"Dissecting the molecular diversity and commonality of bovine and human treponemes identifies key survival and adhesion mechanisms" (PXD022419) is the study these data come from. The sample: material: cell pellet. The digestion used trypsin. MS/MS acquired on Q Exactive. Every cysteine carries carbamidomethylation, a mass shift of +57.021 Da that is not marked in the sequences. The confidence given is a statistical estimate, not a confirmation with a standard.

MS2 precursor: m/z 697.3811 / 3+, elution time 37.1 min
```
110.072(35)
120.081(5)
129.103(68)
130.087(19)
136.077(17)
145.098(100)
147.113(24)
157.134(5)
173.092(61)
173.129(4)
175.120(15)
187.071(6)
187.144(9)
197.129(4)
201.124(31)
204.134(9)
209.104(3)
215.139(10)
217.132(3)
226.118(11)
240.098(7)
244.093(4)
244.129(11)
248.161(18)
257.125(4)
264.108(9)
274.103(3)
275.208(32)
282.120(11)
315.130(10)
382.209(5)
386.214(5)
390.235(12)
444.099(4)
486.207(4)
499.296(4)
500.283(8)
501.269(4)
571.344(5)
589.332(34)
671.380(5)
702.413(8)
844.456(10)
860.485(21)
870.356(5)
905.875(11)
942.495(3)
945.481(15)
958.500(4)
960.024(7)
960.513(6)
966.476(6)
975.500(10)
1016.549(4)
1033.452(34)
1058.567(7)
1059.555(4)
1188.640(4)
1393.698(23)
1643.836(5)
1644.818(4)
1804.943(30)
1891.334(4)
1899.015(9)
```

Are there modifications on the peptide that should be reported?
No, nothing to report.

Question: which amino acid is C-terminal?
Lysine (K).

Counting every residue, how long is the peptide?
It has 19 residues.

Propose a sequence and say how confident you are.
TALTQRPFTVDGTIAQDKK
Confidence in the match: 99%

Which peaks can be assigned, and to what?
[(147.113, "y1"), (275.208, "y2"), (390.235, "y3"), (589.332, "y5"), (702.413, "y6"), (860.485, "y8"), (975.500, "y9"), (1804.943, "y16"), (173.092, "b2"), (671.380, "b6"), (1016.549, "b9"), (129.103, "y1-H2O"), (130.087, "y1-NH3"), (500.283, "y4-H2O"), (501.269, "y4-NH3"), (145.098, "a2"), (173.129, "internal-TV-CO"), (187.144, "internal-LT-CO"), (197.129, "internal-LT-H2O"), (201.124, "internal-TV"), (215.139, "internal-LT"), (244.093, "internal-QD"), (244.129, "internal-DK"), (274.103, "internal-DGT"), (315.130, "internal-AQD"), (386.214, "internal-TQR"), (499.296, "internal-LTQR"), (120.081, "immonium F")]

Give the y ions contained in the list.
y1, y2, y3, y5, y6, y8, y9 and y16.

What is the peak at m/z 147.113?
The ion at m/z 147.113 is y1, corresponding to the last residue (K), charge 1+.

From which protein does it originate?
Lipoprotein (HMPREF9195_00440, A0AA87TFP0, Treponema medium), residues 97 to 115.

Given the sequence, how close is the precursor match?
theoretical_mz=697.3795; error=+2.2 ppm.